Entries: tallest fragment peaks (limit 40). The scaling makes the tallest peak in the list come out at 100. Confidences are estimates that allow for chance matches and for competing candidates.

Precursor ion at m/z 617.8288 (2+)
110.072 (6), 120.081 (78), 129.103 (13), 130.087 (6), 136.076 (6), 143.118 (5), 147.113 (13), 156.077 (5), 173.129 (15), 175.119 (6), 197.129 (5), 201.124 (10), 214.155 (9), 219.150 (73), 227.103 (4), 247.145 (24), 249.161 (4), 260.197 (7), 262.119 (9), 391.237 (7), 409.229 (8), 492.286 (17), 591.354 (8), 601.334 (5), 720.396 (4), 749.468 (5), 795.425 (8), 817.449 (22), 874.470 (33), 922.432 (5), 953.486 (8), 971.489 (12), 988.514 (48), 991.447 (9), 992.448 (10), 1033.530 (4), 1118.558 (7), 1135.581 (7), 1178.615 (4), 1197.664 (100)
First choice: VFNGPEVTMLK (0.99)
PTMs: none
Error: +0.2 ppm
Cleavages seen: 10 of 10
Source protein: Neutral alpha-glucosidase AB (GANAB, Q14697)
Residues: 548-558
Order not shown by the fragments: none
Assignments: imm F = 120.081; a2 = 219.150; y9 = 988.514; y8 = 874.470; b2 = 247.145; y7 = 817.449; y4 = 492.286; internal-VT-CO = 173.129; y1 = 147.113; y1-H2O = 129.103; y9-NH3 = 971.489; internal-VT = 201.124; internal-FN = 262.119; y5 = 591.354; y7 2+ = 409.229; y2 = 260.197; y10-NH3 = 1118.558; y10 = 1135.581; y3 = 391.237; y1-NH3 = 130.087; y6 = 720.396; internal-PE = 227.103

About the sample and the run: The analysed material came from Homo sapiens. Sample details: material: bladder tissue; method: LC-MS/MS, Q Exactive HF. The spectra were recorded with HCD fragmentation.